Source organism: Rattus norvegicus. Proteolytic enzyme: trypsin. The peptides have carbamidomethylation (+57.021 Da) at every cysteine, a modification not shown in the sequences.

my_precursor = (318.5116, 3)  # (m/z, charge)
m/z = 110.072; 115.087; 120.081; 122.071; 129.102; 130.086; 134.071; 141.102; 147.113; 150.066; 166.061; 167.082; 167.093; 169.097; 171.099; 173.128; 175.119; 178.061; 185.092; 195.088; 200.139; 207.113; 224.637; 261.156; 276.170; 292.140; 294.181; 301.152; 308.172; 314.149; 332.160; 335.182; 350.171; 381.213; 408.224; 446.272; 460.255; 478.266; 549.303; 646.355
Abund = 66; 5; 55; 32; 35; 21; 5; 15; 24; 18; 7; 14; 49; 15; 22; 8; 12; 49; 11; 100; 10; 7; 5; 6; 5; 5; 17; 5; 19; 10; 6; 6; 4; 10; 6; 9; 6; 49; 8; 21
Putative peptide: IGHPAPSFK 99%
Calculated monoisotopic mass: 952.5131 Da
Bonds covered: 6 of 8
Observed mass: 952.513 Da
Residues whose order the peaks leave open: I1-H3
What each peak is: 110.07: H immonium, 120.08: F immonium, 129.10: y1-H2O, 130.09: y1-NH3, 147.11: y1, 276.17: y2-H2O, 292.14: internal GHP, 294.18: y2, 308.17: b3, 314.15: internal PSF-H2O, 332.16: internal PSF, 381.21: y3, 460.26: y4-H2O, 478.27: y4, 549.30: y5, 646.36: y6